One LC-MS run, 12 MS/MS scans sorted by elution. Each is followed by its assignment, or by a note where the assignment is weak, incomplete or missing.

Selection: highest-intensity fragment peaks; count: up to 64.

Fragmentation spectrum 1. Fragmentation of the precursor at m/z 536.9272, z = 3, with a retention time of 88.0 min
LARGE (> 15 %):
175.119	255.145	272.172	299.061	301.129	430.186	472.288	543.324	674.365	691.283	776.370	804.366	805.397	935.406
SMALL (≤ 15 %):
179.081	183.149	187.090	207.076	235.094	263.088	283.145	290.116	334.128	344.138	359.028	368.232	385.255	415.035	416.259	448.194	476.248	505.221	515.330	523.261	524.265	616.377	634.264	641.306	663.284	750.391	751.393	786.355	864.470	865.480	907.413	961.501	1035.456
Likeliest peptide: HYFGEGIMMASIPR
Confidence: 75%
Peak identities: 543.32 y5 | 674.37 y6 | 472.29 y4 | 691.28 b6 | 804.37 b7 | 255.15 y2-NH3 | 272.17 y2 | 301.13 b2 | 776.37 a7 | 935.41 b8 | 175.12 y1 | 430.19 b3-H2O | 385.26 y3 | 235.09 MM-CO internal | 663.28 a6 | 634.26 b5 | 786.36 b7-H2O | 505.22 b4 | 907.41 a8 | 448.19 b3 | 263.09 MM internal | 290.12 MAS internal | 334.13 MMA internal | 368.23 y3-NH3

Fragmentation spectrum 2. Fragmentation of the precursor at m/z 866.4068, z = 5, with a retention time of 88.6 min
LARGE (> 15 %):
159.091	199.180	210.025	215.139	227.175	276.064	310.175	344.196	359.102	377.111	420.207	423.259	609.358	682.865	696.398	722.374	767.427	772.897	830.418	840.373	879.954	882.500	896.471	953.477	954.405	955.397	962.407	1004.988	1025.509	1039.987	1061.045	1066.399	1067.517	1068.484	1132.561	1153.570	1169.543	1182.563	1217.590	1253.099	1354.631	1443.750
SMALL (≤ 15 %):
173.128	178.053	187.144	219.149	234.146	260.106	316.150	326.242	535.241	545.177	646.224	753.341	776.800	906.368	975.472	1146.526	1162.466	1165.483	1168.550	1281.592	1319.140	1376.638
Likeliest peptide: LLVC[Carbamidomethyl]GDGGGREYNWNMAAANVAC[Carbamidomethyl]HDKNSLGAEEASSVLYK picked at isotope +1
Confidence: 80%
Peak identities: 227.18 b2 | 199.18 a2 | 1153.57 y11 | 159.09 imm W | 696.40 y6 | 423.26 y3 | 310.18 y2 | 896.47 y8 | 1217.59 y23++ | 1039.99 y19++ | 767.43 y7 | 1025.51 y9 | 1253.10 y24++ | 609.36 y5 | 326.24 b3

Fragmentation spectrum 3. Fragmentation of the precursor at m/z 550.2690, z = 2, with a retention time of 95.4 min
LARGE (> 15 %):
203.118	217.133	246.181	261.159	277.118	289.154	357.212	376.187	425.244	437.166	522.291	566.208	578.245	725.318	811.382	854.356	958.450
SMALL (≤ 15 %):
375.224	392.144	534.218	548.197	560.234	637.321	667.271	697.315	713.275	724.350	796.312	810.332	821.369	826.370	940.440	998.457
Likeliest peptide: [Delta:H(2)C(2)]-TFSSEFEVK
Confidence: 40%
Peak identities: 578.25 b5 | 246.18 y2 | 725.32 b6 | 522.29 y4 | 376.19 FEV internal | 357.21 y3-H2O | 854.36 b7 | 697.32 a6 | 375.22 y3 | 560.23 b5-H2O

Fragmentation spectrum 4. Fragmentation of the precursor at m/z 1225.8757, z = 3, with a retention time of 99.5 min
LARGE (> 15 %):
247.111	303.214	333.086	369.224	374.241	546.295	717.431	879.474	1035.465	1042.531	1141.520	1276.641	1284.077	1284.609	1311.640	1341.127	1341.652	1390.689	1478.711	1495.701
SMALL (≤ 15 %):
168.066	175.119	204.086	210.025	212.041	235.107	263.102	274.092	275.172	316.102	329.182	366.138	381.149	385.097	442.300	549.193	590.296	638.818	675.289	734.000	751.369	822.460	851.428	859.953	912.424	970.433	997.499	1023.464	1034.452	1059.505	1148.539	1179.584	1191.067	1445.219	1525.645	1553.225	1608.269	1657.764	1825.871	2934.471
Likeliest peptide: FDNGDC[Carbamidomethyl]GDLLGEVTIEDC[Carbamidomethyl]C[Carbamidomethyl]LNPHYGYIGADRK picked at isotope +2
Confidence: 90%
Mods: carbamidomethylation on C6, carbamidomethylation on C18 and carbamidomethylation on C19
Cleavages seen: 15 of 31
Organism: Salmo salar
Peak identities: 1276.64 y11 | 303.21 y2 | 879.47 y8 | 1042.53 y9 | 1284.08 y22++ | 546.30 y5 | 1390.69 y12 | 1141.52 y19++ | 333.09 GDC[Carbamidomethyl] internal | 912.42 y15++ | 1191.07 y20++ | 263.10 b2 | 1179.58 y10 | 235.11 a2 | 590.30 y10++ | 1034.45 y17++ | 549.19 b5 | 638.82 y11++ | 822.46 y7

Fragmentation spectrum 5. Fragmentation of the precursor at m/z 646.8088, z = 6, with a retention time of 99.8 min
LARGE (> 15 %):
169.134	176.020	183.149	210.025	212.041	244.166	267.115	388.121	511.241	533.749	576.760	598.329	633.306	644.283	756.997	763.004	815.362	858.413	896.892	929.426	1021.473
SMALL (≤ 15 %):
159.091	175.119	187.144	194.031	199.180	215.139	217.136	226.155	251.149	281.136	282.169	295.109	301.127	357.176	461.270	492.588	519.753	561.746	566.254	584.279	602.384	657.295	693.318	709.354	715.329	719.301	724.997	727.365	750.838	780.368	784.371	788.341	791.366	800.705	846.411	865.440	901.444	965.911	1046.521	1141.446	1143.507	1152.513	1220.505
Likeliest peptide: C[Carbamidomethyl]LRPC[Carbamidomethyl]EIHTFDAEYHLQDLPLIMYMEHGEKK picked at isotope +2
Confidence: 98%
Mods: carbamidomethylation on C1 and carbamidomethylation on C5
Cleavages seen: 16 of 30
Organism: Salmo salar
Peak identities: 815.36 b13++ | 576.76 y9++ | 929.43 b7 | 1021.47 y8 | 533.75 b8++ | 511.24 y8++ | 858.41 y7 | 598.33 y5 | 633.31 y10++ | 896.89 b14++ | 715.33 b11++ | 584.28 b9++ | 1143.51 b18++ | 1152.51 y9 | 727.37 y6 | 750.84 b12++ | 709.35 y6-H2O | 357.18 LQD internal | 492.59 y12+++ | 461.27 y4

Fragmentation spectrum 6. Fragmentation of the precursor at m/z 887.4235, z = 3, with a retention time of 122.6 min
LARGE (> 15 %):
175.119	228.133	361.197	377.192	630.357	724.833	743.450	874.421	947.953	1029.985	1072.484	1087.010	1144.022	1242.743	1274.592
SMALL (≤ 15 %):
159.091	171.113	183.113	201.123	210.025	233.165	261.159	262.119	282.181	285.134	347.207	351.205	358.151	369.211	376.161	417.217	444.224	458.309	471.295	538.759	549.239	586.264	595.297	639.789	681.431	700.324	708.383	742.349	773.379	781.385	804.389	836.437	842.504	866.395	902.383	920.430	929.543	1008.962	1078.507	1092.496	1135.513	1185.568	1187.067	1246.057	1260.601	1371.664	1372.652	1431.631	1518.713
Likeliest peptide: IGGFNNYFWIGLSDRELEGDW[Oxidation]R
Confidence: 75%
Peak identities: 377.19 y2 | 947.95 y15++ | 874.42 y14++ | 175.12 y1 | 724.83 y12++ | 228.13 b3 | 781.39 y13++ | 159.09 imm W | 171.11 b2 | 538.76 y8++ | 201.12 LS internal | 549.24 y4 | 586.26 b6-NH3 | 262.12 FN internal | 183.11 LS-H2O internal | 1431.63 y12-NH3 | 639.79 y10++ | 376.16 FNN internal

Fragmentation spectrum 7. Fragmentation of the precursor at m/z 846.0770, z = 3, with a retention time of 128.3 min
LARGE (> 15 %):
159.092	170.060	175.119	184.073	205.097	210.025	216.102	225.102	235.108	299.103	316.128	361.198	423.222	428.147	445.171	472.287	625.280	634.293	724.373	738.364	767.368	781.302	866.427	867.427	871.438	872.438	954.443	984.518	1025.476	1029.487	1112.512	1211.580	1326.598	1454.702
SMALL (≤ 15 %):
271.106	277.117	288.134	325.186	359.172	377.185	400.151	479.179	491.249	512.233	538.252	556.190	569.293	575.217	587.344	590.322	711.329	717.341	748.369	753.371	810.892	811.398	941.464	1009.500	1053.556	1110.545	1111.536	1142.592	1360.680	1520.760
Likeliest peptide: WEEFFQTLKDVSASEISDFEK picked at isotope +1
Confidence: 90%
Mods: none
Cleavages seen: 13 of 20
Peak identities: 159.09 imm W | 1112.51 y10 | 625.28 y5 | 316.13 b2 | 954.44 y8 | 423.22 y3 | 1326.60 y12 | 867.43 y7 | 738.36 y6 | 1025.48 y9 | 1211.58 y11 | 445.17 b3 | 1454.70 y13 | 538.25 y4 | 288.13 a2 | 1110.55 y19++ | 479.18 SDFE internal

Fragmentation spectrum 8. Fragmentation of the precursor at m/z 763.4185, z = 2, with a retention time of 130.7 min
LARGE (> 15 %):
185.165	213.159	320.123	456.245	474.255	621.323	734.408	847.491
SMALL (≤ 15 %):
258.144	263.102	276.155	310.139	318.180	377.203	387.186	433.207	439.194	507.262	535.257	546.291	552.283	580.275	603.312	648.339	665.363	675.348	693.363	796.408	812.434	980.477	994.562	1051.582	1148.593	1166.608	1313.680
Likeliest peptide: IVFN[Deamidated]GFLLFPTEK
Confidence: 99%
Mods: deamidation on N4
Error: -0.2 ppm
Cleavages seen: 10 of 12
Organism: Salmo salar
Peak identities: 474.26 y4 | 185.17 a2 | 621.32 y5 | 213.16 b2 | 320.12 FN[Deamidated]G internal | 734.41 y6 | 456.25 y4-H2O | 847.49 y7 | 318.18 GFL internal | 433.21 N[Deamidated]GFL internal | 1313.68 y11 | 1051.58 y9 | 276.16 y2 | 377.20 y3 | 263.10 FN[Deamidated] internal | 258.14 y2-H2O | 1166.61 y10 | 603.31 y5-H2O | 994.56 y8 | 648.34 y11-H2O++ | 1148.59 y10-H2O

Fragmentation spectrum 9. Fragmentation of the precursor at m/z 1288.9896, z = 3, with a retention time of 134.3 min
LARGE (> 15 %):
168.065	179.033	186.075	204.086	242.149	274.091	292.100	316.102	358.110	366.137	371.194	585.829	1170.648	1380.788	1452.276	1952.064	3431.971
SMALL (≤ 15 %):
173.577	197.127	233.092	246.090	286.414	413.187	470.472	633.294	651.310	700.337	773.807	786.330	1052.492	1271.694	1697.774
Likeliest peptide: IQEMGGTVEFADVGTHQLPSGETVPLPPVILAEFER picked at isotope +1
Confidence: 60%
Peak identities: 1380.79 y12 | 1170.65 y10 | 585.83 y10++ | 371.19 b3 | 242.15 b2 | 633.29 y5-H2O | 651.31 y5 | 246.09 MGG internal

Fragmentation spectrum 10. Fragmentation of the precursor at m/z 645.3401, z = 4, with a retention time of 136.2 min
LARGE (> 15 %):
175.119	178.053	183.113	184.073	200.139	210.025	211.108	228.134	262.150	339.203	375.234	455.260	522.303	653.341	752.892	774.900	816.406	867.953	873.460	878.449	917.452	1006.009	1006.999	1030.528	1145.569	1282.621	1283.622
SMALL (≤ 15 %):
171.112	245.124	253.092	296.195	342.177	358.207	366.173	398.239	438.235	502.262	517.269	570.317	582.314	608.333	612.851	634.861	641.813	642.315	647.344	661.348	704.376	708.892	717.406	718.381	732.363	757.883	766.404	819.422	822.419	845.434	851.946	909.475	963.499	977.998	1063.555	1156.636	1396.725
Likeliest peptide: no confident match

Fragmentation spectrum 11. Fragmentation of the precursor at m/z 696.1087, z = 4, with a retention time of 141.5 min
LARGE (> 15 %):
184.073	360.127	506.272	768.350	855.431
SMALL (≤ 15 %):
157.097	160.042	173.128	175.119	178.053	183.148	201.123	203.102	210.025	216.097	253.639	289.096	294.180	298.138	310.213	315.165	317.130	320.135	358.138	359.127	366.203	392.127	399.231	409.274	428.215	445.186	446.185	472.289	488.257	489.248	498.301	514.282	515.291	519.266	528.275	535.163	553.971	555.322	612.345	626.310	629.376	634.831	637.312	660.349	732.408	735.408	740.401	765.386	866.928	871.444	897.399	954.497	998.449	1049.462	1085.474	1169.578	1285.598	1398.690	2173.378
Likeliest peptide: RLEVGGQDVTNVLLTVSTEMMPSFR picked at isotope +2
Confidence: 99%
Mods: none
Cleavages seen: 18 of 24
Organism: Salmo salar
Peak identities: 506.27 y4 | 855.43 b8 | 768.35 y6 | 637.31 y5 | 634.83 b12++ | 1085.47 y9 | 954.50 b9 | 498.30 b4 | 897.40 y7 | 175.12 y1 | 612.35 b6 | 399.23 b3 | 740.40 b7 | 1169.58 b11 | 201.12 VT internal | 555.32 b5 | 428.22 b8++ | 998.45 y8 | 216.10 TN internal | 253.64 y4++ | 528.28 b10++ | 157.10 VG internal | 489.25 y4-NH3 | 626.31 b12-NH3++ | 1285.60 y11 | 519.27 b10-H2O++ | 392.13 EMM internal | 488.26 y4-H2O | 173.13 VT-CO internal | 315.17 VTN internal

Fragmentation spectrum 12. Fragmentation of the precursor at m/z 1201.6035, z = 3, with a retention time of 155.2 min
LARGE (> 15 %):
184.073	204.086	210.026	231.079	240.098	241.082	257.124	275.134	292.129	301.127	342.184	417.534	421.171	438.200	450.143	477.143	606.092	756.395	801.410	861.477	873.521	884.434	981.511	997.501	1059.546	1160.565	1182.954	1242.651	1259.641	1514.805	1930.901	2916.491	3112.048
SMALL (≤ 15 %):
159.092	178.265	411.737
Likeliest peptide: EKATNVLSDTTVAAM[Oxidation]TYAGILQDQVYHILYQQ picked at isotope +2
Confidence: 55%
Peak identities: 257.12 y2-H2O | 275.13 y2 | 1259.64 b12 | 438.20 y3 | 801.41 y6 | 421.17 y3-NH3 | 1160.57 b11 | 1059.55 b10

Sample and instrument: The sample under study is from Salmo salar. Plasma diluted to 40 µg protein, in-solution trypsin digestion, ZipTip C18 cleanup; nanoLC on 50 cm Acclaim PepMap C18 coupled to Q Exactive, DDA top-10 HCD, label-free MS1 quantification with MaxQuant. Sample details: material: blood plasma. The proteins had been digested by trypsin. Source instrument: Q Exactive.